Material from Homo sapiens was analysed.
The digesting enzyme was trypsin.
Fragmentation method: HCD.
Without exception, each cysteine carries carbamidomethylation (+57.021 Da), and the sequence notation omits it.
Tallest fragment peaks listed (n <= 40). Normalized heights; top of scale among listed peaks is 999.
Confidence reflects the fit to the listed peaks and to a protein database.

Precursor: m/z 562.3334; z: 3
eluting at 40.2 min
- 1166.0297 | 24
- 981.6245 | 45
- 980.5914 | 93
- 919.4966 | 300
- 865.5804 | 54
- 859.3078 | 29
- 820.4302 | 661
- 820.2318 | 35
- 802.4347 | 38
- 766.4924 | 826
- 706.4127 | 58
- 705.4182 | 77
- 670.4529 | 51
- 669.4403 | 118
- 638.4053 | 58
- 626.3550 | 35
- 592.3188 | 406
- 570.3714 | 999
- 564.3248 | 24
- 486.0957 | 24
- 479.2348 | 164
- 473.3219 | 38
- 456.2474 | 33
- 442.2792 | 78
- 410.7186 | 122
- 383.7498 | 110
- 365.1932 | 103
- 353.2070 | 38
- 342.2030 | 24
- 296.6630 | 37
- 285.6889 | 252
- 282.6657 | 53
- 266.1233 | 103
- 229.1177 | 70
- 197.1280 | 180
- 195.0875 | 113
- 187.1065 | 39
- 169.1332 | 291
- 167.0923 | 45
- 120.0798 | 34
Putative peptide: GHAVNLLDVPVPVARK
Posterior probability: 99%
Other contenders: nothing close
PTMs: none | Precursor error: -0.0 ppm | Share of listed intensity explained: 88% | Cleavages seen: 11 of 15 | Observed mass: 1683.978 Da | Stretches of unproven order: G1-H2, V13-K16
Peak identities: y5 570.3714, y7 766.4924, b8 820.4302, b6 592.3188, b9 919.4966, internal-VP-CO 169.1332, y5^2+ 285.6889, internal-VP 197.1280, b5 479.2348, b8^2+ 410.7186, y6 669.4403, b2 195.0875, y7^2+ 383.7498, b4 365.1932, b3 266.1233, y9 980.5914, internal-LD 229.1177, a2 167.0923, b7^2+ 353.2070, y4 473.3219, b6^2+ 296.6630, internal-NLLD 456.2474, internal-LLD 342.2030, a6 564.3248